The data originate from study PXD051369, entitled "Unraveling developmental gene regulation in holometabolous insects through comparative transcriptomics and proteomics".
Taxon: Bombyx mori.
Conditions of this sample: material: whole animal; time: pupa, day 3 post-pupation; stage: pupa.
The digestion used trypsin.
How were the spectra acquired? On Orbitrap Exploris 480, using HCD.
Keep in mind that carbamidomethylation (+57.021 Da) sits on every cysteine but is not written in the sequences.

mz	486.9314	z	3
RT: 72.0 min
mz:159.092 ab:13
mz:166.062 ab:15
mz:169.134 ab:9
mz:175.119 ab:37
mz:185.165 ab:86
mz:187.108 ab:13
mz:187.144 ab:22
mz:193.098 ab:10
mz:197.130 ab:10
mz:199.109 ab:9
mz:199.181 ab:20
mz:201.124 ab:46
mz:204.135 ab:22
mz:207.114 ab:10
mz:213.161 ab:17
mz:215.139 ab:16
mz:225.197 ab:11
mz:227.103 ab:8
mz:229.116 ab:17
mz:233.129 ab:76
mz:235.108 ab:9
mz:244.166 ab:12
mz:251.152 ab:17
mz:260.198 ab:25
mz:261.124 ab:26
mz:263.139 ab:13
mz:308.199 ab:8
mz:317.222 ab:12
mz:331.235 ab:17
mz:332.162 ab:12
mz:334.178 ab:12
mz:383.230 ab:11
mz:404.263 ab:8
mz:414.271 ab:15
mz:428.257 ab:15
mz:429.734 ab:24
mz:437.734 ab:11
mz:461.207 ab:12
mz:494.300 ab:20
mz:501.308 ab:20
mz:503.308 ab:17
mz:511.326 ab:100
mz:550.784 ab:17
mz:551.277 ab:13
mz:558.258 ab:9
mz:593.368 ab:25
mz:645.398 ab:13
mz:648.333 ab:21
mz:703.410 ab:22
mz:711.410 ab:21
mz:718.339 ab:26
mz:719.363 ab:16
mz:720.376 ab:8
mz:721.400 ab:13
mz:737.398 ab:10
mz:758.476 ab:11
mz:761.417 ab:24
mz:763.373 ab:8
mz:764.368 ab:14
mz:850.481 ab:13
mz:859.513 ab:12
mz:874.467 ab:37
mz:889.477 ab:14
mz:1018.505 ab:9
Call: VIDLEQLEDTKR [secure]
Theoretical neutral mass: 1457.7726 Da; Precursor error: -0.1 ppm; Intensity explained: 17%; Bond coverage: 6 of 11; Neutral mass: 1457.772 Da; Order taken from the database: V1-I2, D3-E5, E8-D9, T10-K11
Ion assignments:
175.119	y1
185.165	a2
213.161	b2
404.263	y3
648.333	y5
761.417	y6
889.477	y7
Probable co-eluting peptide: KTVTAM(ox)DVVYALK [z=3] - y2 260.198, y3 331.235, y4 494.300, b5 501.308, y5 593.368